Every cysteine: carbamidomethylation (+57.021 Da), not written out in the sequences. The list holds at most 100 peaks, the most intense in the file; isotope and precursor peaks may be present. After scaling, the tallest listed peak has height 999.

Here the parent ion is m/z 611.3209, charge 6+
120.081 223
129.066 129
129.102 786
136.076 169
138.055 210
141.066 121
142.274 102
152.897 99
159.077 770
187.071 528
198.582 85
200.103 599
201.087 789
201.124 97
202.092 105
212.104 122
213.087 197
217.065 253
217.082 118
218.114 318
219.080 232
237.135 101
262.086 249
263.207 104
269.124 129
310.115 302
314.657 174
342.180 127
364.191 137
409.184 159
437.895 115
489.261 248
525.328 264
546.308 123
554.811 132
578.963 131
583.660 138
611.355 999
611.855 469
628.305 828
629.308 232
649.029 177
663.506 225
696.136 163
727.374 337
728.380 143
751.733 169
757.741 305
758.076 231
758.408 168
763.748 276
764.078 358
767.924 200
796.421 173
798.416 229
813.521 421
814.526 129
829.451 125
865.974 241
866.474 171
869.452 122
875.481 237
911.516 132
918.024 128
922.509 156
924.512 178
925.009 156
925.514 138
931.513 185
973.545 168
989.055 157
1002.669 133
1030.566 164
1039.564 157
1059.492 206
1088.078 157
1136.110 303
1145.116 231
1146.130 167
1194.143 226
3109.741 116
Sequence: DAAKNQVAM[Oxidation]NPNNTIFDAKRLIGRKFEDATVQA
Probability: 60%
Annotation:
m/z 218.114: y2+ +QA
m/z 489.261: y5+ +ATV
m/z 187.071: b2+ +DA
m/z 628.305: b6+
m/z 314.657: b6++
m/z 727.374: b7+ +V
m/z 364.191: b7++
m/z 798.416: b8+ +A
m/z 1059.492: b10+ +M[Oxidation]N
m/z 200.103: y2-H2O+
m/z 201.087: y2-NH3+
m/z 159.077: a2+
m/z 342.180: NQV internal
m/z 120.081: Imm-F
m/z 202.092: y2-NH3+ isotope
m/z 629.308: b6+ isotope
m/z 728.380: b7+ isotope

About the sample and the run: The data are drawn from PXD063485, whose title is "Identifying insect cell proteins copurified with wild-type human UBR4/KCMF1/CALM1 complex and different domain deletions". The sample was sourced from Trichoplusia ni. Recorded for this sample: strain: High Five cells; material: purified recombinant human UBR4/KCMF1/CALM1 complex with copurified insect proteins; extract: HisTrap affinity and size-exclusion purification. The protease used was Asp-N. Mass spectrometer Orbitrap Exploris 480, fragmentation HCD.